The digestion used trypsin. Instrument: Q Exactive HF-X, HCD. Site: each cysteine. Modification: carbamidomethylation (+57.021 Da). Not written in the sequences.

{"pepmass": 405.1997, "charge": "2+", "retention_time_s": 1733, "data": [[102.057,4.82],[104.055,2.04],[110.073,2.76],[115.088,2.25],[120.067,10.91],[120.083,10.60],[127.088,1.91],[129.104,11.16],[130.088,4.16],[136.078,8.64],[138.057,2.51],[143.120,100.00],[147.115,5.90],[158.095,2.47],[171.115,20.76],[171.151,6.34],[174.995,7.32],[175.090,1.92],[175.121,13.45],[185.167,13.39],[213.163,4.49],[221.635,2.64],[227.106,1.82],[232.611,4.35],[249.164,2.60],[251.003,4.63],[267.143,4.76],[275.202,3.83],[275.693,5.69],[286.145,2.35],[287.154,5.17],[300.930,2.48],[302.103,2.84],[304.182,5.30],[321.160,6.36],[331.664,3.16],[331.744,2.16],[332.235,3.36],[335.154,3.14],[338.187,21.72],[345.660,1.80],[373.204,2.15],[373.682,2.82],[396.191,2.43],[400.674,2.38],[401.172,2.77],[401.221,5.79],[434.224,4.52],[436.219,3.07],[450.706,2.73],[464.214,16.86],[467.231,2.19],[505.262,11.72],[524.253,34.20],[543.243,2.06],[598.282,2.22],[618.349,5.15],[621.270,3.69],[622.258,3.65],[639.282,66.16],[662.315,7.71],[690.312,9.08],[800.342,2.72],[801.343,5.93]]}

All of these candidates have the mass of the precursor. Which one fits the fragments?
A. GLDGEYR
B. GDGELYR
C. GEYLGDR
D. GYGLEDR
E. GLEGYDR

Answer: A

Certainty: almost certain
Assignments: 143.120 -> a2 | 639.282 -> y5 | 524.253 -> y4 | 338.187 -> y2 | 171.115 -> b2 | 175.121 -> y1 | 136.078 -> Imm-Y | 321.160 -> y2-NH3 | 102.057 -> Imm-E | 621.270 -> y5-H2O | 622.258 -> y5-NH3 | 302.103 -> int DGE | 158.095 -> y1-NH3 | 396.191 -> prec-H2O++ | 286.145 -> b3 | 467.231 -> y3